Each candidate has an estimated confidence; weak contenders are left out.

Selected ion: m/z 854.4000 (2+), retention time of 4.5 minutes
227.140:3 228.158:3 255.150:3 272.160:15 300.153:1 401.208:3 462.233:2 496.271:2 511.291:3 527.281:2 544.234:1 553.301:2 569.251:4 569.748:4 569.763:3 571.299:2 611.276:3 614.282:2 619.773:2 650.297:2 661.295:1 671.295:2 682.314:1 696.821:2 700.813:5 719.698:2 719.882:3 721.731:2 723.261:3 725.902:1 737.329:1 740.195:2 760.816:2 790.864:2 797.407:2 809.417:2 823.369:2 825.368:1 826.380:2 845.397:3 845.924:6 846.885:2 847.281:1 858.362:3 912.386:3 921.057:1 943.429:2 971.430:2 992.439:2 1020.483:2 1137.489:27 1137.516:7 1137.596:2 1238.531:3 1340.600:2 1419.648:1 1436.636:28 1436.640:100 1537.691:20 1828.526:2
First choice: [Carbamidomethyl]-LTPTTPESSSTGTEDK [40%]
Observed mass: 1706.785 Da
Fragment matches:
| m/z | ion |
|---|---|
| 1436.640 | y(14) |
| 1137.489 | y(11) |
| 1537.691 | y(15) |
| 272.160 | b(2) |
| 569.748 | y(11)(2+) 13C |
| 569.251 | y(11)(2+) |
| 845.397 | precursor-H2O(2+) |
| 1238.531 | y(12) |
| 571.299 | b(5) |
| 619.773 | y(12)(2+) |
| 650.297 | y(6) |
| 797.407 | b(7) |
| 553.301 | b(5)-H2O |
| 300.153 | int TPT |
| 737.329 | y(7) |
| 661.295 | y(13)-H2O(2+) |

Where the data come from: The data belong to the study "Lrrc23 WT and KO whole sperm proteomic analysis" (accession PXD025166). The biological source of the sample is Mus musculus. Peptides were generated by digestion with trypsin. Instrument of acquisition: timsTOF Pro.